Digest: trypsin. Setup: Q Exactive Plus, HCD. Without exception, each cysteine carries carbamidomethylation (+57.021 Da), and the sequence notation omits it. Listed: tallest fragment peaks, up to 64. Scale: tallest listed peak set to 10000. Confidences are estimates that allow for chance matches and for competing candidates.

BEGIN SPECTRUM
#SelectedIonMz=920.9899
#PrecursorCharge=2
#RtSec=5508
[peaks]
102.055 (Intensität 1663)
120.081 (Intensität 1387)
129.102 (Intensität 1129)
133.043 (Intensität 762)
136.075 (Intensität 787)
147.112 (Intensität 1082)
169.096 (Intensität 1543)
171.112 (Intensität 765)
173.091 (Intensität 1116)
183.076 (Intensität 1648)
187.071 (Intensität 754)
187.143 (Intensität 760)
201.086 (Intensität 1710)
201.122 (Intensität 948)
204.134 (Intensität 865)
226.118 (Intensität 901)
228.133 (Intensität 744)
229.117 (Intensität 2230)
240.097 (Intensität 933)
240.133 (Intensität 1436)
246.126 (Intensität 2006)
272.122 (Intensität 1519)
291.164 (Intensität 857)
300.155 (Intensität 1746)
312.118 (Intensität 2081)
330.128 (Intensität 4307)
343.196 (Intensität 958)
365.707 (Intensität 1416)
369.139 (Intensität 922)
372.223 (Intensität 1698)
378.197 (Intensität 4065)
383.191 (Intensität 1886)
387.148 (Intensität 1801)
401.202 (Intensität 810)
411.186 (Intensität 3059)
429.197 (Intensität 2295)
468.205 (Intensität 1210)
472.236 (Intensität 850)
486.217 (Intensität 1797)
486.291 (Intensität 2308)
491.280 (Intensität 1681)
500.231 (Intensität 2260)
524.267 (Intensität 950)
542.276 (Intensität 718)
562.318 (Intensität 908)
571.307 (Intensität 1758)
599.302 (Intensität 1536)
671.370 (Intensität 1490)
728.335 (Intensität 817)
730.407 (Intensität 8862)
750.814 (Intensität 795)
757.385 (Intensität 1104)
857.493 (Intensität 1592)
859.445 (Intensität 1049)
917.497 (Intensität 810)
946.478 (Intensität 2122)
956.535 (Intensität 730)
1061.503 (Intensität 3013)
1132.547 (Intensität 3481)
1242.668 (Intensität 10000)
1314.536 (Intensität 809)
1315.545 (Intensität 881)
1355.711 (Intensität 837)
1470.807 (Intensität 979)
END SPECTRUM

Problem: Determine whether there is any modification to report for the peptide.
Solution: Yes, it has deamidation on N2.

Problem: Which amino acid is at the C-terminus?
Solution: K = lysine.

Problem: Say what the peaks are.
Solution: 102.06 immonium E, 120.08 immonium F, 129.10 y1-H2O, 147.11 y1, 272.12 b3, 387.15 N[Deamidated]GVD internal, 468.21 b5-H2O, 486.22 b5, 486.29 y4, 571.31 a6, 599.30 b6, 671.37 y6, 917.50 y8, 1242.67 y11

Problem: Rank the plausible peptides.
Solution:
1. VN[Deamidated]GVDIPLDFVGQPLEK | very likely